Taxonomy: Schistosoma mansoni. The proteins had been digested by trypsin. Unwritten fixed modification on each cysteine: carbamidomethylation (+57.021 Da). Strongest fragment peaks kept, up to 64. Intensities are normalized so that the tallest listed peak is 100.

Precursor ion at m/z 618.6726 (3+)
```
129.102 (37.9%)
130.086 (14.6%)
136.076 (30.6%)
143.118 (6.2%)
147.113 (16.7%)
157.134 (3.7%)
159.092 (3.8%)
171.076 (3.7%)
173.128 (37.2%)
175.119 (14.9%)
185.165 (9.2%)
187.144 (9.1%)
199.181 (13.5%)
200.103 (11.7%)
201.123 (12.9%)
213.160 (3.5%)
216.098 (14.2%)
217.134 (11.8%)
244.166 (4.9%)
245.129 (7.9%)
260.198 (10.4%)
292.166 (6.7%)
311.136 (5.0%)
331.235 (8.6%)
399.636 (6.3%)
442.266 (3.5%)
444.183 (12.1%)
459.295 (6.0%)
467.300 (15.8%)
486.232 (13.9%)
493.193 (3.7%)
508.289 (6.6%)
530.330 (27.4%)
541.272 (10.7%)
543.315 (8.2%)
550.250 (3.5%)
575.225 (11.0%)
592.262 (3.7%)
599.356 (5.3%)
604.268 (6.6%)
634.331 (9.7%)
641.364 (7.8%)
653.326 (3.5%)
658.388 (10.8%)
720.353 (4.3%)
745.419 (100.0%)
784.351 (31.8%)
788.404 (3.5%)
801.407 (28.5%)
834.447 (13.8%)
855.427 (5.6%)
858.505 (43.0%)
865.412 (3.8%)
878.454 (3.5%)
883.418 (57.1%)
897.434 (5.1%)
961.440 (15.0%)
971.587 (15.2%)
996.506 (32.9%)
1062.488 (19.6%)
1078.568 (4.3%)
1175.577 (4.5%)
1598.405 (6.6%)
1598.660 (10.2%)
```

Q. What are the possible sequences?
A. YKEEYAVLISQAQAIK
Match probability: 0.99

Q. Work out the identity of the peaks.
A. {"y1": 147.113, "y2": 260.198, "y3": 331.235, "y4": 459.295, "y5": 530.330, "y6": 658.388, "y7": 745.419, "y8": 858.505, "y9": 971.587, "b2": 292.166, "b4": 550.250, "b6": 784.351, "b7": 883.418, "b8": 996.506, "y1-H2O": 129.102, "y1-NH3": 130.086, "y4-NH3": 442.266, "y6-NH3": 641.364, "b7-H2O": 865.412, "a7": 855.427, "internal IS-CO": 173.128, "internal VL-CO": 185.165, "internal QA": 200.103, "internal IS": 201.123, "internal VL": 213.160, "internal SQ": 216.098, "internal EEYA": 493.193, "imm(Y)": 136.076}

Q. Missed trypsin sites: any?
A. Yes, 1; the enzyme did not cut after K2.

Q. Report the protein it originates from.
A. Dynein heavy chain, cytoplasmic (A0A3Q0KQP0), residues 3520 to 3535; it is shared, with other genes numbering 1.